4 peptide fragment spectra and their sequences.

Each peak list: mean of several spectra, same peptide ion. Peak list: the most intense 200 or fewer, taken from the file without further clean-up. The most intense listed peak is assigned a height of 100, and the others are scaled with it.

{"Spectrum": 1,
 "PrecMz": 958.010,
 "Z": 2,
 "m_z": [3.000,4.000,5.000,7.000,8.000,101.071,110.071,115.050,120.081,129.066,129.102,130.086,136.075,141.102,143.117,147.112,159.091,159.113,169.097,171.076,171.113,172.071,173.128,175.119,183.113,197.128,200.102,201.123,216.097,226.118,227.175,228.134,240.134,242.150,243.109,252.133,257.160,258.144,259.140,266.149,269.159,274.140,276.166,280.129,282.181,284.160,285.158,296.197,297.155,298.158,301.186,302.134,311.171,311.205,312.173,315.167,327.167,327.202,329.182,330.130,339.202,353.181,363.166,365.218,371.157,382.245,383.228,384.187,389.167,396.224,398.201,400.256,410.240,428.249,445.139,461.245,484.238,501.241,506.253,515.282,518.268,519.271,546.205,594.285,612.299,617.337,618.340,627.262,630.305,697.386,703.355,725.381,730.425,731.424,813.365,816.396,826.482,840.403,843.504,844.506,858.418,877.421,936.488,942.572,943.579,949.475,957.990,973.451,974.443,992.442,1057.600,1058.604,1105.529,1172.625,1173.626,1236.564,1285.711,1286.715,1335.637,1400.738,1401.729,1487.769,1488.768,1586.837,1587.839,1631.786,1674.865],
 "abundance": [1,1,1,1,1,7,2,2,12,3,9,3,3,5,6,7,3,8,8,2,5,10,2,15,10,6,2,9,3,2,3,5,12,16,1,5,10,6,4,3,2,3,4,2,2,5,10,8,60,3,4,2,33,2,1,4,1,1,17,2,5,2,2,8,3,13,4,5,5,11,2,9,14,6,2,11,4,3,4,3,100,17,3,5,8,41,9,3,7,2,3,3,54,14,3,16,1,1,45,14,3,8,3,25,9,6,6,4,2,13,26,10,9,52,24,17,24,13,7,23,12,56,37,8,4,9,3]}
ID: AGLSVSDIDDVILVGGQTR
Conf.: firm
Other candidates: none
Peak annotations:
- y1, 175.119
- y2, 276.166
- y4, 461.245
- y5, 518.268
- y6, 617.337
- y7, 730.425
- y8, 843.504
- y9, 942.572
- y10, 1057.600
- y11, 1172.625
- y12, 1285.711
- y13, 1400.738
- y14, 1487.769
- y15, 1586.837
- b2, 129.066
- b3, 242.150
- b4, 329.182
- b5, 428.249
- b6, 515.282
- b7, 630.305
- b9, 858.418
- b10, 973.451
- y2-NH3, 259.140
- y5-NH3, 501.241
- y8-NH3, 826.482
- b4-H2O, 311.171
- b5-H2O, 410.240
- b7-H2O, 612.299
- b8-H2O, 725.381
- b9-H2O, 840.403
- a2, 101.071
- a4, 301.186
- a5, 400.256
- internal-GG, 115.050
- internal-GL-CO, 143.117
- internal-GL, 171.113
- internal-LS-CO, 173.128
- internal-LS-H2O, 183.113
- internal-LS, 201.123
- internal-IL, 227.175
- internal-GLS-H2O, 240.134
- internal-GGQ, 243.109
- internal-GLS, 258.144
- internal-SVS, 274.140
- internal-VSD, 302.134
- internal-LVGG, 327.202
- internal-DDV, 330.130
- internal-SVSD, 389.167
- b4-H2O iso1, 312.173
- y5 iso1, 519.271
- y6 iso1, 618.340
- y7 iso1, 731.424
- y8 iso1, 844.506
- y9 iso1, 943.579
- b10 iso1, 974.443
- y10 iso1, 1058.604
- y11 iso1, 1173.626
- y12 iso1, 1286.715
- y13 iso1, 1401.729
- y14 iso1, 1488.768
- y15 iso1, 1587.839

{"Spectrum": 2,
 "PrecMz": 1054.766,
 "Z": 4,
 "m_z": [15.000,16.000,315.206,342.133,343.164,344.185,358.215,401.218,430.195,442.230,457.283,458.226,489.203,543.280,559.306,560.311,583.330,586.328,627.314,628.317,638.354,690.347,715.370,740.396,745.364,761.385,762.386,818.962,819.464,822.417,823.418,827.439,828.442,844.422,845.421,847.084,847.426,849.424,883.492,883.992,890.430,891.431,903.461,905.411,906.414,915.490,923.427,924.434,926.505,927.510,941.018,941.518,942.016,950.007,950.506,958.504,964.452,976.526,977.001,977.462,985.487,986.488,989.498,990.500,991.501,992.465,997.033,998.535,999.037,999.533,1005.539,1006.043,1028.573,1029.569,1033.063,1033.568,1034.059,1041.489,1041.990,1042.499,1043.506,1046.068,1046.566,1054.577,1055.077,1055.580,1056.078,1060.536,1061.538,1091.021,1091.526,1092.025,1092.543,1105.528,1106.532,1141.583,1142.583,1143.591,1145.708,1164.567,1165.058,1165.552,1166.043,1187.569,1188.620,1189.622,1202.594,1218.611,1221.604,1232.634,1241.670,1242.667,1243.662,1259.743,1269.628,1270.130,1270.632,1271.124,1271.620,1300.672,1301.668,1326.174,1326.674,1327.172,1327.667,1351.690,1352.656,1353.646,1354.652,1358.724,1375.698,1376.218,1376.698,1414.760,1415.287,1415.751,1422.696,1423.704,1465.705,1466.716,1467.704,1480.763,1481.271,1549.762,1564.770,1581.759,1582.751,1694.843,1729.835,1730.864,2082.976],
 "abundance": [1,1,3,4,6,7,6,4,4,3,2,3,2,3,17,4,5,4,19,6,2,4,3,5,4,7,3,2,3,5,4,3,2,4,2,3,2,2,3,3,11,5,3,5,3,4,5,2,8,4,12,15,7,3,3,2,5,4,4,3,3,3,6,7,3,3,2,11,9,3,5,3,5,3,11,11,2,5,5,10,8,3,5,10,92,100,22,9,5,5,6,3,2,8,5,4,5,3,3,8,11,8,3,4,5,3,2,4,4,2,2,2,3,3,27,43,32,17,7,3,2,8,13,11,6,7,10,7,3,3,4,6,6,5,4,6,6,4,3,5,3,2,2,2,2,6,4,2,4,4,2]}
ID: AMFEETTLSLN(deam)DLVLPIFVEEEIDDYKAVEAMPGVMR
Conf.: good
Other candidates: none
Peak annotations:
- y5, 559.306
- y6, 690.347
- y7, 761.385
- y8, 890.430
- y9, 989.498
- y10, 1060.536
- y11, 1188.620
- y12, 1351.690
- y14, 1581.759
- y15, 1694.843
- y18++, 1041.489
- y19++, 1091.021
- y20++, 1164.567
- y22++, 1269.628
- y23++, 1326.174
- y24++, 1375.698
- b8, 923.427
- y26-H2O++, 1480.763
- b8-H2O, 905.411
- b10-H2O, 1105.528
- internal-PIF, 358.215
- internal-PIFV, 457.283
- internal-PIFVE, 586.328
- internal-PIFVEE, 715.370
- y5 iso1, 560.311
- y7 iso1, 762.386
- y8 iso1, 891.431
- b8-H2O iso1, 906.414
- b8 iso1, 924.434
- y9 iso1, 990.500
- y9 iso2, 991.501
- y18++ iso1, 1041.990
- y18++ iso2, 1042.499
- y10 iso1, 1061.538
- y19++ iso1, 1091.526
- y19++ iso2, 1092.025
- y19++ iso3, 1092.543
- b10-H2O iso1, 1106.532
- y20++ iso1, 1165.058
- y20++ iso2, 1165.552
- y20++ iso3, 1166.043
- y11 iso1, 1189.622
- y22++ iso1, 1270.130
- y22++ iso2, 1270.632
- y22++ iso3, 1271.124
- y23++ iso1, 1326.674
- y23++ iso2, 1327.172
- y23++ iso3, 1327.667
- y24++ iso1, 1376.218
- y24++ iso2, 1376.698
- y26-H2O++ iso1, 1481.271
- y14 iso1, 1582.751

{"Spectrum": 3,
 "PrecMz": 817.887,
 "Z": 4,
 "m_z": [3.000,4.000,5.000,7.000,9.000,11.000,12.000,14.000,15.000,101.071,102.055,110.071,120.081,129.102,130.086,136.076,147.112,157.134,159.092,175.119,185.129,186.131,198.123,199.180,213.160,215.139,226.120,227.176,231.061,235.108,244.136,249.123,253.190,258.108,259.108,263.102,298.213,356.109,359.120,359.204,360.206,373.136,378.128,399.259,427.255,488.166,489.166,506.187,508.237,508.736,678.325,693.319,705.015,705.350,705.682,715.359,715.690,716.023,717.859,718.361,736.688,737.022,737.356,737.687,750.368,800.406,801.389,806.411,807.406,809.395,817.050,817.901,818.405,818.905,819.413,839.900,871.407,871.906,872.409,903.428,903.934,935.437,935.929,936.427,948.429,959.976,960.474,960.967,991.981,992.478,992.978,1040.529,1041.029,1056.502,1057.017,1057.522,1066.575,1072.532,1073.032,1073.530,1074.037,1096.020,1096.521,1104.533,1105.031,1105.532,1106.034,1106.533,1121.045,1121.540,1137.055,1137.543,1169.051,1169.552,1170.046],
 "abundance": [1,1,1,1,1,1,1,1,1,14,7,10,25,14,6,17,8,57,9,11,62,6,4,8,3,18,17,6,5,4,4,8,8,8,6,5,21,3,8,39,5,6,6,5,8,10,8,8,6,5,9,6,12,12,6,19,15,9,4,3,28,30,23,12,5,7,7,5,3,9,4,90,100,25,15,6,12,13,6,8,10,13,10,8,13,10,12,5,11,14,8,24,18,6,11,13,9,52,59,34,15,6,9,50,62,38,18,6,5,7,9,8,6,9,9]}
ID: ALLEFDDQEPQLQNEIREM(ox)M(ox)KGFDSPR
Conf.: firm
Other candidates: none
Peak annotations:
- y1, 175.119
- y3, 359.204
- y6, 678.325
- y7, 806.411
- y11++, 693.319
- y14++, 871.407
- y15++, 935.437
- y16++, 991.981
- y18++, 1104.533
- y18+++, 736.688
- y19++, 1169.051
- b2, 185.129
- b3, 298.213
- b4, 427.255
- y15-CH4SO++, 903.428
- y16-CH4SO++, 959.976
- y18-CH4SO++, 1072.532
- y18-NH3++, 1096.020
- y19-CH4SO++, 1137.055
- a2, 157.134
- a4, 399.259
- internal-PQ-CO, 198.123
- internal-LL-CO, 199.180
- internal-PQ, 226.120
- internal-LL, 227.176
- internal-DD, 231.061
- internal-FD-CO, 235.108
- internal-QE, 258.108
- internal-FD, 263.102
- internal-DDQ, 359.120
- internal-DQE, 373.136
- internal-FDD, 378.128
- internal-DDQE, 488.166
- internal-FDDQ, 506.187
- imm Q, 101.071
- imm E, 102.055
- imm F, 120.081
- b2 iso1, 186.131
- y3 iso1, 360.206
- y18+++ iso1, 737.022
- y18+++ iso2, 737.356
- y18+++ iso3, 737.687
- y7 iso1, 807.406
- y14++ iso1, 871.906
- y14++ iso2, 872.409
- y15-CH4SO++ iso1, 903.934
- y15++ iso1, 935.929
- y15++ iso2, 936.427
- y16-CH4SO++ iso1, 960.474
- y16-CH4SO++ iso2, 960.967
- y16++ iso1, 992.478
- y16++ iso2, 992.978
- y18-CH4SO++ iso1, 1073.032
- y18-CH4SO++ iso2, 1073.530
- y18-CH4SO++ iso3, 1074.037
- y18-NH3++ iso1, 1096.521
- y18++ iso1, 1105.031
- y18++ iso2, 1105.532
- y18++ iso3, 1106.034
- y19-CH4SO++ iso1, 1137.543
- y19++ iso1, 1169.552
- y19++ iso2, 1170.046

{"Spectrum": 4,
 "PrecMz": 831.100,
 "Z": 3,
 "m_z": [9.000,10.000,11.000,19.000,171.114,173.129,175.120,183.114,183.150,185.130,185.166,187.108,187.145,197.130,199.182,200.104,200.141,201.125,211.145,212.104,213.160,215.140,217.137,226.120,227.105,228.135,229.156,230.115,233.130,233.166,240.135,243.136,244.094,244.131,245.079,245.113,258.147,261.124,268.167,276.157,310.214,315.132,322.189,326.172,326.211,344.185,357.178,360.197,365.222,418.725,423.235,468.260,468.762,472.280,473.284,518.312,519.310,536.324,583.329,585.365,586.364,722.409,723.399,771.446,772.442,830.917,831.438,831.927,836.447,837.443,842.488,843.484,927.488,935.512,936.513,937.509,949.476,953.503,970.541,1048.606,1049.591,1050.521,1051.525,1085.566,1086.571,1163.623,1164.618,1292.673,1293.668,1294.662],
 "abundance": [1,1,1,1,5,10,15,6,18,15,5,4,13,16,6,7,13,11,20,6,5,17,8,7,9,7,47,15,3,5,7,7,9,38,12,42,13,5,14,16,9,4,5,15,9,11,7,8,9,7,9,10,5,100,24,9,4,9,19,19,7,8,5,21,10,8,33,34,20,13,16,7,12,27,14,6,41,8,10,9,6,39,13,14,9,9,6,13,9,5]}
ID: AIHTLWNVLDELDQ(deam)AWLPVEK
Conf.: good
Other candidates: AIHTLWN(deam)VLDELDQAWLPVEK, speculative
Positional isomers that this scan does not fully resolve.
Peak annotations for the leading candidate:
- y2, 276.157
- y4, 472.280
- y5, 585.365
- y6, 771.446
- y7, 842.488
- y18++, 1085.566
- b2, 185.130
- b3, 322.189
- b4, 423.235
- b5, 536.324
- b6, 722.409
- b7, 836.447
- b7++, 418.725
- b8, 935.512
- b8++, 468.260
- b9, 1048.606
- b10, 1163.623
- b11, 1292.673
- y2-H2O, 258.147
- y8-H2O, 953.503
- b5-H2O, 518.312
- b18-NH3++, 1050.521
- internal-LP-CO, 183.150
- internal-VL-CO, 185.166
- internal-TL-CO, 187.145
- internal-PV, 197.130
- internal-LP, 211.145
- internal-VL, 213.160
- internal-TL, 215.140
- internal-EL, 243.136
- internal-DE, 245.079
- internal-LPV, 310.214
- internal-PVE, 326.172
- b8++ iso1, 468.762
- y4 iso1, 473.284
- b5-H2O iso1, 519.310
- y5 iso1, 586.364
- y6 iso1, 772.442
- b7 iso1, 837.443
- y7 iso1, 843.484
- b8 iso1, 936.513
- b8 iso2, 937.509
- b10 iso1, 1164.618
- b11 iso1, 1293.668
- b11 iso2, 1294.662

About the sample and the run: The analysed material came from Escherichia coli. Fragmentation method: HCD.